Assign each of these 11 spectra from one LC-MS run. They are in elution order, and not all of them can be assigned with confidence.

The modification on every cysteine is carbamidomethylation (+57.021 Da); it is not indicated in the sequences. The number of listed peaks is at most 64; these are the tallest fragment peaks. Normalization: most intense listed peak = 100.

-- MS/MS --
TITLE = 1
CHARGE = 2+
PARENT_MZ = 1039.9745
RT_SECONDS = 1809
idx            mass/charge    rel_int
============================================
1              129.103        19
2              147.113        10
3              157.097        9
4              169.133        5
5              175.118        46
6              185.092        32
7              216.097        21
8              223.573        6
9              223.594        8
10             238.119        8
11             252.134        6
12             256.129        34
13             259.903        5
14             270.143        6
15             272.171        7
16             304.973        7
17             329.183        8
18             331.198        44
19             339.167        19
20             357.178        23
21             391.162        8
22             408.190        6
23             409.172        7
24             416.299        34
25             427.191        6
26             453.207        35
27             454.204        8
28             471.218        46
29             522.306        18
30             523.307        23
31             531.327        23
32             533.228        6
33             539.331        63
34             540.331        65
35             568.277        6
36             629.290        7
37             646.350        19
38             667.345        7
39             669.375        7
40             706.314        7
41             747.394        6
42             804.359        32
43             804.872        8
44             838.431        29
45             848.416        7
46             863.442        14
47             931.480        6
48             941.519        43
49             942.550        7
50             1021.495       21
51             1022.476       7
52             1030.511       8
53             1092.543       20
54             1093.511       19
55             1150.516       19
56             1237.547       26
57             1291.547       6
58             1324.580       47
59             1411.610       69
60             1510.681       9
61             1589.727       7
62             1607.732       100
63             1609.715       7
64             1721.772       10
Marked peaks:
m/z 175.118: y1
m/z 416.299: y3
m/z 531.327: y4
m/z 646.350: y5
m/z 848.416: y7
m/z 1093.511: y10
m/z 1150.516: y11
m/z 1237.547: y12
m/z 1324.580: y13
m/z 1411.610: y14
m/z 706.314: y14++
m/z 1510.681: y15
m/z 1607.732: y16
m/z 804.359: y16++
m/z 1721.772: y17
m/z 185.092: b2
m/z 256.129: b3
m/z 357.178: b4
m/z 471.218: b5
m/z 568.277: b6
m/z 667.345: b7
m/z 1589.727: y16-H2O
m/z 238.119: b3-H2O
m/z 339.167: b4-H2O
m/z 453.207: b5-H2O
m/z 157.097: a2
m/z 329.183: a4
m/z 216.097: int(TN)
m/z 252.134: int(PAT-H2O)
m/z 270.143: int(PAT)
Match: SPATNPVSSSGGGMSDDDKIR via the M+1 peak (firm, 99%)
Calculated monoisotopic mass: 2076.9382 Da; Neutral mass: 2077.934 Da (M+1 peak)

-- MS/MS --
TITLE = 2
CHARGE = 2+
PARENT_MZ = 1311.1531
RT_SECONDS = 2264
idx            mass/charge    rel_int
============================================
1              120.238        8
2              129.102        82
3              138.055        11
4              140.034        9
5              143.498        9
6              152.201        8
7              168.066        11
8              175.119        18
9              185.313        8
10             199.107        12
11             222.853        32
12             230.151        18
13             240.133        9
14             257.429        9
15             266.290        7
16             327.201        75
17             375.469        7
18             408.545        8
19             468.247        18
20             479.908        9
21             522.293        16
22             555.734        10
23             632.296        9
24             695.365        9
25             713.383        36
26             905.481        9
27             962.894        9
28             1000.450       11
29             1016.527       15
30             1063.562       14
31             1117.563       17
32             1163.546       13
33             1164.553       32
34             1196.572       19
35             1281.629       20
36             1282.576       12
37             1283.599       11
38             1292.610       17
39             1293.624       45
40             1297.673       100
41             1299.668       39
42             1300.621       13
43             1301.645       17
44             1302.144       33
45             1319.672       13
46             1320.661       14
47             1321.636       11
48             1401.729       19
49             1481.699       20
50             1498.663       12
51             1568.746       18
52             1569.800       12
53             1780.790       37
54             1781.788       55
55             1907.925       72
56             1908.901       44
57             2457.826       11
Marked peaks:
m/z 468.247: y4
m/z 1000.450: y9
m/z 1196.572: y11
m/z 1283.599: y12
m/z 1481.699: y14
m/z 1568.746: y15
m/z 1907.925: y18
m/z 1117.563: y21++
m/z 713.383: b6
m/z 129.102: y1-H2O
m/z 240.133: b2-H2O
m/z 695.365: b6-H2O
m/z 1319.672: b12-H2O
m/z 1320.661: b12-NH3
m/z 230.151: a2
m/z 1301.645: p-H2O++
m/z 1302.144: p-NH3++
m/z 327.201: int(PTK)
Match: EKEPTKPLESPTSPVSNETTSSFK via the M+1 peak (good, 90%)
Calculated monoisotopic mass: 2619.2916 Da; Neutral mass: 2620.292 Da (M+1 peak)

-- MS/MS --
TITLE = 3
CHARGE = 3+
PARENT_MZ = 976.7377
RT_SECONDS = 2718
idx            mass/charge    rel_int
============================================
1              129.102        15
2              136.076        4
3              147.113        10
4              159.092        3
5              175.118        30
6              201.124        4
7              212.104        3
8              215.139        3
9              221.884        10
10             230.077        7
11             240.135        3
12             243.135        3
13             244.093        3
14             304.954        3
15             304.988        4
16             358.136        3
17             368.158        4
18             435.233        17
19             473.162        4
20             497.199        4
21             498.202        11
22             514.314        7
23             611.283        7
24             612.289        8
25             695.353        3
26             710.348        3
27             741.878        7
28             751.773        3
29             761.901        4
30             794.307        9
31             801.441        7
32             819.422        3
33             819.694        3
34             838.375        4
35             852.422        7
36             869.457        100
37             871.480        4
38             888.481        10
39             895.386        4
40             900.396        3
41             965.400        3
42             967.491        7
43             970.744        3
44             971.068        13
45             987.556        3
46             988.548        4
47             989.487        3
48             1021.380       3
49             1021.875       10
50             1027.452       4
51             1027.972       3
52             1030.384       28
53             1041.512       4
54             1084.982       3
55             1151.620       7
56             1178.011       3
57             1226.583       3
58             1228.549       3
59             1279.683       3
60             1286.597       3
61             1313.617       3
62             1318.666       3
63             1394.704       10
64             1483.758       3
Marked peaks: -
Match: no peptide assigned
Neutral mass: 2927.191 Da

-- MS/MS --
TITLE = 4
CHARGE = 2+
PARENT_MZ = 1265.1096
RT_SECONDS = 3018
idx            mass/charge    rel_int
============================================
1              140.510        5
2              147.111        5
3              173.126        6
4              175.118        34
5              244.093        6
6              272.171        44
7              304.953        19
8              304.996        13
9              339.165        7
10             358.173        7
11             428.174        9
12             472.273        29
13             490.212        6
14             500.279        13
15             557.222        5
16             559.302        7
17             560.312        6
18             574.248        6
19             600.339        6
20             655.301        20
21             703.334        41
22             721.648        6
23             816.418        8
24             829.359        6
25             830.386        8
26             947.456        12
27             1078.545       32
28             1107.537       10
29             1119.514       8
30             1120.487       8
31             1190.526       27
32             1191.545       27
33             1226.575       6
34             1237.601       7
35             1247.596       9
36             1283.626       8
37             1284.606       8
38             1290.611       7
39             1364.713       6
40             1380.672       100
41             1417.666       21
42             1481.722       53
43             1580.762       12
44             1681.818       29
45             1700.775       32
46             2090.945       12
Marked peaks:
m/z 175.118: y1
m/z 272.171: y2
m/z 500.279: y4
m/z 1283.626: y12
m/z 1380.672: y13
m/z 1481.722: y14
m/z 1580.762: y15
m/z 1681.818: y16
m/z 490.212: b5
m/z 244.093: b3-H2O
m/z 829.359: b9-H2O
m/z 1284.606: b14-H2O
m/z 358.173: int(GSNV)
Match: SSSIDGSNVTVTPGPGEQTVDVEPR via the M+1 peak (good, 90%)
Calculated monoisotopic mass: 2527.2038 Da; Neutral mass: 2528.205 Da (M+1 peak)

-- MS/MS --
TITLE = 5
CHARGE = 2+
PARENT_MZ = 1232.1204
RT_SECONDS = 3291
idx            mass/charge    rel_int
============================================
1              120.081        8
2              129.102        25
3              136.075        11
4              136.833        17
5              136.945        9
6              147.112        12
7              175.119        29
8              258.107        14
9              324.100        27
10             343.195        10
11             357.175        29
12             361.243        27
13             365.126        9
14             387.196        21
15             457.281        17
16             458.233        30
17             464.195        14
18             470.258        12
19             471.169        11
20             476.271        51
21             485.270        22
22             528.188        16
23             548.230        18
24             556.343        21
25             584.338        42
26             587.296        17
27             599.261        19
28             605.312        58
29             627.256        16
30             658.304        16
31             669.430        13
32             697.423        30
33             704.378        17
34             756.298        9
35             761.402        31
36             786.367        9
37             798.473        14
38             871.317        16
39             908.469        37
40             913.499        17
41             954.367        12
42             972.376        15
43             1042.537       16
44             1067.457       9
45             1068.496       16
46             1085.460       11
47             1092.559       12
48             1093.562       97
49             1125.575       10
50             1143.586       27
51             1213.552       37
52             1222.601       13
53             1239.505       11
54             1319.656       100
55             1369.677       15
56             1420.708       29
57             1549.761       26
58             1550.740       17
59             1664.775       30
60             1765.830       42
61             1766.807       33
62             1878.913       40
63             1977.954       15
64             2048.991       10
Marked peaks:
m/z 175.119: y1
m/z 387.196: y3
m/z 458.233: y4
m/z 658.304: y6
m/z 786.367: y7
m/z 1093.562: y10
m/z 1222.601: y11
m/z 1319.656: y12
m/z 1420.708: y13
m/z 1549.761: y14
m/z 1664.775: y15
m/z 1765.830: y16
m/z 1878.913: y17
m/z 1977.954: y18
m/z 2048.991: y19
m/z 343.195: b3
m/z 485.270: b5
m/z 584.338: b6
m/z 697.423: b7
m/z 798.473: b8
m/z 913.499: b9
m/z 1042.537: b10
m/z 1143.586: b11
m/z 1369.677: b13
m/z 1125.575: b11-H2O
m/z 556.343: a6
m/z 669.430: a7
m/z 258.107: int(DAA)
m/z 357.175: int(VDAA)
Match: KVDAAVLTDETPEPPLQAEAPDR via the M+1 peak (firm, 99%)
Calculated monoisotopic mass: 2461.2336 Da; Neutral mass: 2462.226 Da (M+1 peak)

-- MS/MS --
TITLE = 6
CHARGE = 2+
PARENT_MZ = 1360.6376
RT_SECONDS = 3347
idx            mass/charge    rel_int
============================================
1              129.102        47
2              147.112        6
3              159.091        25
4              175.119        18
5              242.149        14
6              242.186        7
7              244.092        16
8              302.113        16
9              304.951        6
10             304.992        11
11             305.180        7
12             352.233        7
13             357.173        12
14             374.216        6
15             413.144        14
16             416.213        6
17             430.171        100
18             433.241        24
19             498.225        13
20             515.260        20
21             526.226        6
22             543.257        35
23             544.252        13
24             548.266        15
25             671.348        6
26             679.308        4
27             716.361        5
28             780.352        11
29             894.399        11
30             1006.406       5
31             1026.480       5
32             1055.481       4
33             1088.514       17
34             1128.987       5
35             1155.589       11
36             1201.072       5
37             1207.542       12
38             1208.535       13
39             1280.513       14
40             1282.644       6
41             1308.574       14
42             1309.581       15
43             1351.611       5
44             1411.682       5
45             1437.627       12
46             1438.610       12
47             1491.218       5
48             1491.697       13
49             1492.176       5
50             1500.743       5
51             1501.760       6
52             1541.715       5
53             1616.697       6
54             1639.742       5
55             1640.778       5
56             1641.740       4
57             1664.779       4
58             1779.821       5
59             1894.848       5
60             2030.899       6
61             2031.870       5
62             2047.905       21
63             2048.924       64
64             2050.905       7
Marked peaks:
m/z 147.112: y1
m/z 305.180: y3
m/z 433.241: y4
m/z 548.266: y5
m/z 679.308: y6
m/z 780.352: y7
m/z 894.399: y8
m/z 1207.542: y11
m/z 1308.574: y12
m/z 1437.627: y13
m/z 2047.905: y19
m/z 1088.514: y20++
m/z 302.113: b2
m/z 430.171: b3
m/z 543.257: b4
m/z 671.348: b5
m/z 1055.481: b9
m/z 129.102: y1-H2O
m/z 416.213: y4-NH3
m/z 2030.899: y19-NH3
m/z 413.144: b3-NH3
m/z 526.226: b4-NH3
m/z 515.260: a4
m/z 242.149: int(QL)
m/z 242.186: int(LK)
m/z 244.092: int(DQ)
m/z 159.091: immonium W
m/z 1309.581: y12 isotope
m/z 2048.924: y19 isotope
Match: WDQLKPGDDIIETGQQNTMDQSAK via the M+2 peak (fair, 75%); alternatively WDQLKPGDDIIETGQQ(+0.98)NTMDQSAK via the M+1 peak (speculative, 15%)
Neutral mass: 2719.261 Da (M+2 peak)

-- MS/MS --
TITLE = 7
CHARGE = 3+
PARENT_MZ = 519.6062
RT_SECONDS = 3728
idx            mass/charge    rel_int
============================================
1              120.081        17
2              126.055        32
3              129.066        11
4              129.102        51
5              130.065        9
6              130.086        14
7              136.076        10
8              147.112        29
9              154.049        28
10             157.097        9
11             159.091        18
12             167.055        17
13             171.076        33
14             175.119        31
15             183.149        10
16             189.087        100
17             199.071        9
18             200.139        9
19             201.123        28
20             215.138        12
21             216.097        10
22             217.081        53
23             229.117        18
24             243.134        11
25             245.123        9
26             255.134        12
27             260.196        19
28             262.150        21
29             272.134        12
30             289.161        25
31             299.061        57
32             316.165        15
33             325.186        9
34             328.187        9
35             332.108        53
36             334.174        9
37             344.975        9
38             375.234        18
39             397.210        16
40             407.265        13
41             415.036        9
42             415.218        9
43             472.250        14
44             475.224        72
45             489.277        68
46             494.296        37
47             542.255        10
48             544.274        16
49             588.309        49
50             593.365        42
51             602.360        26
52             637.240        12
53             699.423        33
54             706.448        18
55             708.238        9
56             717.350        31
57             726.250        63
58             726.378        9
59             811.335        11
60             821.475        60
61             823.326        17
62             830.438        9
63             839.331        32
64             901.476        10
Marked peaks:
m/z 175.119: y1
m/z 289.161: y2
m/z 475.224: y4
m/z 588.309: y5
m/z 717.350: y6
m/z 830.438: y7
m/z 901.476: y8
m/z 229.117: b2
m/z 542.255: b6
m/z 726.378: b8
m/z 272.134: y2-NH3
m/z 201.123: a2
Match: LDGAQGLALEIGENR via the M+1 peak (firm, 99%)
Calculated monoisotopic mass: 1554.8002 Da; Neutral mass: 1555.797 Da (M+1 peak)

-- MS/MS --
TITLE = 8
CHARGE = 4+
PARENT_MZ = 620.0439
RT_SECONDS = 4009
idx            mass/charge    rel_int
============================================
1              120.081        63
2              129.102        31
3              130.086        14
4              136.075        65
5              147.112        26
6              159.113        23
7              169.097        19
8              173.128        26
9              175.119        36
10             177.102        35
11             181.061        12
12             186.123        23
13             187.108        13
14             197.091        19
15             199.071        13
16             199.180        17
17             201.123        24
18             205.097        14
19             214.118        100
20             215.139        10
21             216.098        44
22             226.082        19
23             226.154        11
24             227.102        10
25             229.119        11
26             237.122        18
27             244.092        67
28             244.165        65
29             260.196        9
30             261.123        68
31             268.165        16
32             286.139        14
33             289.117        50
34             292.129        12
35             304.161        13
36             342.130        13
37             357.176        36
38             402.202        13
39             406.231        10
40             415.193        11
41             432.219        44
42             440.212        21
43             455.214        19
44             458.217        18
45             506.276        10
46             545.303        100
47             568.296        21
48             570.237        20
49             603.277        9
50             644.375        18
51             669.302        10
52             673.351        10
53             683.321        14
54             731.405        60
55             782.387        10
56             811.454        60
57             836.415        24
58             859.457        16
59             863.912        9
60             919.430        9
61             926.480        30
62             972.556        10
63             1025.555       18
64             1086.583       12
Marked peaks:
m/z 175.119: y1
m/z 304.161: y2
m/z 432.219: y3
m/z 545.303: y4
m/z 644.375: y5
m/z 731.405: y6
m/z 859.457: y7
m/z 1086.583: y9
m/z 863.912: y14++
m/z 244.092: b2
m/z 357.176: b3
m/z 415.193: y3-NH3
m/z 919.430: y15-NH3++
m/z 226.082: b2-H2O
m/z 440.212: b4-H2O
m/z 603.277: b5-H2O
m/z 216.098: a2
m/z 136.075: immonium Y
Match: NELTYQMEQDHNLQSVLQER via the M+2 peak (firm, 99%)
Calculated monoisotopic mass: 2474.1496 Da; Neutral mass: 2476.146 Da (M+2 peak)

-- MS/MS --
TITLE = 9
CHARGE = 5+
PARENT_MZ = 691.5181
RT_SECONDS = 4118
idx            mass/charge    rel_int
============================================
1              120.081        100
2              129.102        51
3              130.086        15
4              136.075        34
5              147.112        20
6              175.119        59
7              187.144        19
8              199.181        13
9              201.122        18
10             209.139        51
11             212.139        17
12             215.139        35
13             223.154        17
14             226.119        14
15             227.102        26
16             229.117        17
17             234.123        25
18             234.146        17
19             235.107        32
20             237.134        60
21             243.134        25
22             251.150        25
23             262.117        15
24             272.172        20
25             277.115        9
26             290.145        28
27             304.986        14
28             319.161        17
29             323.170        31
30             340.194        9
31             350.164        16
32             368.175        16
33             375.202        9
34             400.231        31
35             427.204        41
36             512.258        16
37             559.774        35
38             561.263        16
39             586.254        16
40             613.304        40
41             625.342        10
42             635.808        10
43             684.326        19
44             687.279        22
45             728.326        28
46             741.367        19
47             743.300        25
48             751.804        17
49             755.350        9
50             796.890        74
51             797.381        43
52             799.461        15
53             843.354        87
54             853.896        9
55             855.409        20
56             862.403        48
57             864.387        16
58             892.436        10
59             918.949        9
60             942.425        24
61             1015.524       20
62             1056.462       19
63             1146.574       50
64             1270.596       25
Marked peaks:
m/z 175.119: y1
m/z 290.145: y2
m/z 427.204: y3
m/z 613.304: y5
m/z 728.326: y6
m/z 843.354: y7
m/z 942.425: y8
m/z 1056.462: y9
m/z 586.254: y10++
m/z 687.279: y12++
m/z 751.804: y13++
m/z 262.117: b2
m/z 375.202: b3
m/z 512.258: b4
m/z 625.342: b5
m/z 1270.596: b11
m/z 635.808: b11++
m/z 684.326: b12++
m/z 796.890: b14++
m/z 862.403: b15++
m/z 918.949: b16++
m/z 743.300: y13-NH3++
m/z 853.896: b15-NH3++
m/z 234.123: a2
m/z 187.144: int(LT-CO)
m/z 209.139: int(VH-CO)
m/z 215.139: int(LT)
m/z 223.154: int(LH-CO)
m/z 226.119: int(PQ)
m/z 227.102: int(EP)
m/z 237.134: int(VH)
m/z 243.134: int(LE)
m/z 251.150: int(LH)
m/z 323.170: int(PPQ)
m/z 120.081: immonium F
Match: NFLHLTDKDGEPPQMLLEDSN(+0.98)NVDDSVHDR via the M+2 peak (fair, 80%); alternatively NFLHLTDKDGEPPQMLLEDSNN(+0.98)VDDSVHDR via the M+2 peak (speculative, 10%)
Neutral mass: 3452.554 Da (M+2 peak)

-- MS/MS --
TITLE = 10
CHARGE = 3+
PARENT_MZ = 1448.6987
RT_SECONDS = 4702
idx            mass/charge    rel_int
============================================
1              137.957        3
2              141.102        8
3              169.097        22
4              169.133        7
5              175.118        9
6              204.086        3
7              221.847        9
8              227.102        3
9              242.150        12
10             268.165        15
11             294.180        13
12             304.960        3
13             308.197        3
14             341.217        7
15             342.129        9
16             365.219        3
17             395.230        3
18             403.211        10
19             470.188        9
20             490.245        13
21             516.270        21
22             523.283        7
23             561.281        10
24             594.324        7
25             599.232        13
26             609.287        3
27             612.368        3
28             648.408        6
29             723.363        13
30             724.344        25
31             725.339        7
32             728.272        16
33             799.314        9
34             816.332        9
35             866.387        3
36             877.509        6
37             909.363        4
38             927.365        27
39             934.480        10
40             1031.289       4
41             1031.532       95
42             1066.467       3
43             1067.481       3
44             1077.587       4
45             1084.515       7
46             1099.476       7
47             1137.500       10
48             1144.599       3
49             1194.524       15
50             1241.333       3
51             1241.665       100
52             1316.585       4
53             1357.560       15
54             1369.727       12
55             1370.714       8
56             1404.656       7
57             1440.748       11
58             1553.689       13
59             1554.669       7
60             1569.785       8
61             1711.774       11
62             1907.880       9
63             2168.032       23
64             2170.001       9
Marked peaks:
m/z 175.118: y1
m/z 403.211: y3
m/z 490.245: y4
m/z 561.281: y5
m/z 724.344: y6
m/z 934.480: y8
m/z 1031.532: y9
m/z 516.270: y9++
m/z 1144.599: y10
m/z 1241.665: y11
m/z 1369.727: y12
m/z 1440.748: y13
m/z 1569.785: y14
m/z 2168.032: y19
m/z 1084.515: y19++
m/z 242.150: b2
m/z 648.408: b6
m/z 877.509: b8
m/z 1077.587: b10
m/z 1711.774: b15
m/z 1907.880: b17
m/z 141.102: int(PA-CO)
m/z 169.097: int(PA)
m/z 227.102: int(EP)
m/z 268.165: int(VPA)
m/z 294.180: int(PPV)
m/z 308.197: int(LPP)
m/z 342.129: int(PED)
m/z 365.219: int(PVPA)
m/z 395.230: int(PPVT)
m/z 470.188: int(PEDQ)
m/z 523.283: int(PPVTQ)
m/z 594.324: int(PPVTQA)
m/z 599.232: int(PEDQE)
m/z 609.287: int(PAVPED)
m/z 728.272: int(PEDQEE)
Match: LQLPPVTQAETCDEEPVPAVPEDQEEAQPLPPIYASPMR via the M+2 peak (firm, 99%)
Calculated monoisotopic mass: 4341.0821 Da; Neutral mass: 4343.074 Da (M+2 peak)

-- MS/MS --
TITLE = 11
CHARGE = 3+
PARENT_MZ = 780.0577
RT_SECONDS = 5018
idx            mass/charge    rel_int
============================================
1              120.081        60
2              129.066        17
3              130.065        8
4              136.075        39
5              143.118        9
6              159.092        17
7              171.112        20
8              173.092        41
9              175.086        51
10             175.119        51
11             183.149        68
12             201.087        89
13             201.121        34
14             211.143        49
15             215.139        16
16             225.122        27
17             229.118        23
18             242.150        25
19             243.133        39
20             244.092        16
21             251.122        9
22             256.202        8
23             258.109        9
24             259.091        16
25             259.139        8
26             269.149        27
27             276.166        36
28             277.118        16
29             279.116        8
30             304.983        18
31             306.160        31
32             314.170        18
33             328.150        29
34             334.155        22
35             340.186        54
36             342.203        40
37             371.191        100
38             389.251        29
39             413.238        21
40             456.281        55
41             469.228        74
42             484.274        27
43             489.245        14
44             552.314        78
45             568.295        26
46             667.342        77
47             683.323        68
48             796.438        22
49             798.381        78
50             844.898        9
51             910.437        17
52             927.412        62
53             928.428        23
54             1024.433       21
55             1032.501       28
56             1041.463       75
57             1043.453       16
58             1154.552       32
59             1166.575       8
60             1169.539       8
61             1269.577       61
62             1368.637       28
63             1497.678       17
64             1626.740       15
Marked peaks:
m/z 175.119: y1
m/z 276.166: y2
m/z 389.251: y3
m/z 552.314: y4
m/z 667.342: y5
m/z 798.381: y6
m/z 927.412: y7
m/z 1041.463: y8
m/z 1154.552: y9
m/z 1269.577: y10
m/z 1368.637: y11
m/z 1497.678: y12
m/z 1626.740: y13
m/z 201.087: b2
m/z 314.170: b3
m/z 371.191: b4
m/z 484.274: b5
m/z 259.139: y2-NH3
m/z 1024.433: y8-NH3
m/z 173.092: a2
m/z 456.281: a5
m/z 143.118: int(LG-CO)
m/z 171.112: int(LG)
m/z 201.121: int(EV-CO)
m/z 215.139: int(LT)
m/z 225.122: int(EL-H2O)
m/z 229.118: int(EV)
m/z 243.133: int(EL)
m/z 244.092: int(NE)
m/z 259.091: int(EE)
m/z 413.238: int(ELGI)
m/z 136.075: immonium Y
Match: AELGIP(+15.99)LEEVDLNEMDYLTR via the M+2 peak (good, 90%)
Calculated monoisotopic mass: 2335.1253 Da; Neutral mass: 2337.151 Da (M+2 peak)

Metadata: Species: Mus musculus. Conditions of this sample: material: male germ cells; time: round spermatids; fraction: fraction 1. The sample was digested using trypsin. The instrument was Q Exactive HF, and the fragmentation method was HCD.